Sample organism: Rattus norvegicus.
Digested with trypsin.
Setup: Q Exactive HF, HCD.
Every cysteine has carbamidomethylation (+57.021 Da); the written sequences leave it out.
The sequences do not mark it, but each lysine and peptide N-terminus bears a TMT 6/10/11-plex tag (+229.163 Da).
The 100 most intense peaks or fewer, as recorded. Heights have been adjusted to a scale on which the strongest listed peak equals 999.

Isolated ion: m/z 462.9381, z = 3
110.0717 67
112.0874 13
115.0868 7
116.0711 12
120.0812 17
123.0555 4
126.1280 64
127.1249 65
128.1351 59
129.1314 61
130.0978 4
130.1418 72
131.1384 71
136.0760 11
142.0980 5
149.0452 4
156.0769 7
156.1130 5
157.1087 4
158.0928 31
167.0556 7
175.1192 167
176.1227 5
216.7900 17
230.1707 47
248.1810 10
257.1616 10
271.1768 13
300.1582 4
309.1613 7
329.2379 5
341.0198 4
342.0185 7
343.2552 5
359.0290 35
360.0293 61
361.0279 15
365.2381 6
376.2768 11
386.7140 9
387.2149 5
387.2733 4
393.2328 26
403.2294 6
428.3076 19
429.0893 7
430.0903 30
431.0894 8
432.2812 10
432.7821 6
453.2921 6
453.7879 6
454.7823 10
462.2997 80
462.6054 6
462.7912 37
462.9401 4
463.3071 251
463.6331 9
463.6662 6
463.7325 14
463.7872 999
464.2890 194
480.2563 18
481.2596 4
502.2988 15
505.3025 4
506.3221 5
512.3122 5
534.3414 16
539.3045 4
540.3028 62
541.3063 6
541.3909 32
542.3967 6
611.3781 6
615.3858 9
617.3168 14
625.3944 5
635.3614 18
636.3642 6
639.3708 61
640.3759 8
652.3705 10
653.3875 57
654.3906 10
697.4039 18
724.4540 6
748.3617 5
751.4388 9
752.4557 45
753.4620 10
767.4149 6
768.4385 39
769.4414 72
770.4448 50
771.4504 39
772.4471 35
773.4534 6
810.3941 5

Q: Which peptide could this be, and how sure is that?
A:
* YLEHLVIDR - very strong

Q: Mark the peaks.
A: [(110.0717, "immonium H"), (112.0874, "immonium R-17"), (126.1280, "reporter"), (127.1249, "reporter"), (128.1351, "reporter"), (129.1314, "reporter"), (130.1418, "reporter"), (131.1384, "reporter"), (136.0760, "immonium Y"), (157.1087, "y(1)-18"), (158.0928, "y(1)-17"), (175.1192, "y(1)"), (176.1227, "y(1) isotope"), (230.1707, "whole tag"), (365.2381, "a(1)"), (386.7140, "b(4)^2+"), (387.2149, "b(4)^2+ isotope"), (393.2328, "b(1)"), (403.2294, "y(3)"), (462.9401, "precursor^3+"), (463.3071, "int HLVI"), (502.2988, "y(4)"), (506.3221, "b(2)"), (615.3858, "y(5)"), (635.3614, "b(3)"), (636.3642, "b(3) isotope"), (752.4557, "y(6)"), (753.4620, "y(6) isotope")]
Apparently also in the isolation window: VVLPMHSFAR, charge 3, m/z 462.60; its peaks: b(2) 428.3076, y(4) 480.2563, b(3) 541.3909, y(5) 617.3168, y(6) 748.3617